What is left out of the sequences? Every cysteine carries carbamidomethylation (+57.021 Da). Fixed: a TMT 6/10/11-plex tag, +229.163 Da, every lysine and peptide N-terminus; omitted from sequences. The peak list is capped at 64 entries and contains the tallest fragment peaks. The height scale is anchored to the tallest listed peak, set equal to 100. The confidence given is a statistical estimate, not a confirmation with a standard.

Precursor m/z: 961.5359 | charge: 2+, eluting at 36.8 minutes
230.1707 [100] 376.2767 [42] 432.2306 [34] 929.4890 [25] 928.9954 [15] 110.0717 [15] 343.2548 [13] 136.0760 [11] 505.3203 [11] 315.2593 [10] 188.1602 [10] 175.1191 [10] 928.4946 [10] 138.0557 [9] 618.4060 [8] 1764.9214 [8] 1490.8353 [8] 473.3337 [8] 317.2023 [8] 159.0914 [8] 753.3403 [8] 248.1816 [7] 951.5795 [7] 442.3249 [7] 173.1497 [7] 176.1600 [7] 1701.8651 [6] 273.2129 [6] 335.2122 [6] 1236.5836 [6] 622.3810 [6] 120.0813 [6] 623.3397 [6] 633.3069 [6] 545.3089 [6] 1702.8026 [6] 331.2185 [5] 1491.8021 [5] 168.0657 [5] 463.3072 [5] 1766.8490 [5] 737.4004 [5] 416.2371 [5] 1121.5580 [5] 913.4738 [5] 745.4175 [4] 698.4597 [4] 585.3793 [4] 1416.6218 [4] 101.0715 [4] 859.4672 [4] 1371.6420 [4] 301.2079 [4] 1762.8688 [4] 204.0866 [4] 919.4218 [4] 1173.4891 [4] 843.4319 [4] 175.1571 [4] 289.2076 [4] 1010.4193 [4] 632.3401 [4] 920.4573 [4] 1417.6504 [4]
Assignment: SN[Deamidated]GGSPIQGYIIEK
Match confidence: near certain
Modified residues: deamidation on N2; Elemental formula: C80[13C]8H142N18[15N]2O27; Monoisotopic mass: 1921.0562 Da; Cleavages seen: 8 of 13; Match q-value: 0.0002; From protein: Titin (TTN, Q8WZ42); Location: 16247-16260; Protein's organism: Homo sapiens; Precursor neutral mass: 1921.057 Da; Residues the ladder does not order: G3-S5, P6-I7, G9-I11
Peaks accounted for:
* 376.2767 = y1
* 505.3203 = y2
* 618.4060 = y3
* 951.5795 = y6
* 1490.8353 = y12
* 317.2023 = b1
* 432.2306 = b2
* 633.3069 = b5
* 843.4319 = b7
* 289.2076 = a1
* 101.0715 = immonium Q
* 136.0760 = immonium Y
* 230.1707 = intact tag

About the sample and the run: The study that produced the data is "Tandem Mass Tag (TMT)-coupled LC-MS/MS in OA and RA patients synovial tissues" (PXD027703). The sample is from Homo sapiens. The sample: run type: fraction series; material: synovial tissue; mixed groups: rheumatoid arthritis pools and osteoarthritis pools; extract: high pH reversed-phase peptide fraction. Proteolysis: trypsin. These are HCD spectra acquired on Q Exactive.